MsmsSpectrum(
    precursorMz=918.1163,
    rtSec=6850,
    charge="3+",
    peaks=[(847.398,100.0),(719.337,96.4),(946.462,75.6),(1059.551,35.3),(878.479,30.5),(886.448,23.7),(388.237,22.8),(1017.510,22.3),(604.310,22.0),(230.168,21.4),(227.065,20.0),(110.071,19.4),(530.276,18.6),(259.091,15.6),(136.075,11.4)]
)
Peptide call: (+229.16)-SASEDQVLLQDGSGEEPTHTVAPR
Probability correct: 90%
PTMs: a TMT 6/10/11-plex tag on the N-terminus; Calculated monoisotopic mass: 2751.3514 Da; Intensity explained: 86%; Organism: Rattus norvegicus; Measured neutral mass: 2751.327 Da; Order not fixed by the main ion series: S1-A2, S3-E4, L9-E16, P17-R24
Explained peaks:
b6: 847.398
b5: 719.337
b7: 946.462
b8: 1059.551
y8: 878.479
b2: 388.237
y19^2: 1017.510
b4: 604.310
intact tag: 230.168
imm(H): 110.071
internal EE: 259.091

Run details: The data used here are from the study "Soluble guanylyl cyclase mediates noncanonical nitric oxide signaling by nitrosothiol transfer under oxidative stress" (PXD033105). The study's record names Mus musculus and Rattus norvegicus. Proteins were cut into peptides with trypsin. Measured on Q Exactive HF.